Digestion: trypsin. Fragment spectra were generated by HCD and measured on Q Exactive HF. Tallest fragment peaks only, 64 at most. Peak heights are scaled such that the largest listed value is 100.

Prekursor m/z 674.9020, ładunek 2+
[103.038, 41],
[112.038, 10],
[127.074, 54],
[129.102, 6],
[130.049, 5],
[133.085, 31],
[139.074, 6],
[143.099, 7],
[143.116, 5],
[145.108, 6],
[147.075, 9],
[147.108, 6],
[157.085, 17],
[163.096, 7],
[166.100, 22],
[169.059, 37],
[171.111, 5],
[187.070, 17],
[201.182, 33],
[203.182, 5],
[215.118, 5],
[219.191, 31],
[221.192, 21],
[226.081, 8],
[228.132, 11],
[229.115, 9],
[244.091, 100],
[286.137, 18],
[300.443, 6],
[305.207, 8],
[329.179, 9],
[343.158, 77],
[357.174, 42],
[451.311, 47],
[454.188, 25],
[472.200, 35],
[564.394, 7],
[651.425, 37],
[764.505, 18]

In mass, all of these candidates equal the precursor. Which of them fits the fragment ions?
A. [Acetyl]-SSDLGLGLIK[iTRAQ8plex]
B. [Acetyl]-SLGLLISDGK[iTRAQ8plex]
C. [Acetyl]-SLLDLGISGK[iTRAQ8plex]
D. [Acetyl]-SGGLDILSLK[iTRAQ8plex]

The answer is D. b and y ions matched to peaks: 3 for A, 2 for B, 2 for C and 9 for D.

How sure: very strong, 99%
Labelled peaks: y1 = 451.311, y2 = 564.394, y3 = 651.425, y4 = 764.505, b1 = 130.049, b2 = 187.070, b3 = 244.091, b4 = 357.174, b5 = 472.200, b2-H2O = 169.059, b3-H2O = 226.081, b5-H2O = 454.188, a4 = 329.179, internal GL-CO = 143.116, internal GL = 171.111, internal GGL = 228.132, internal LD = 229.115, internal GLD = 286.137, internal GGLD = 343.158, cleaved tag = 305.207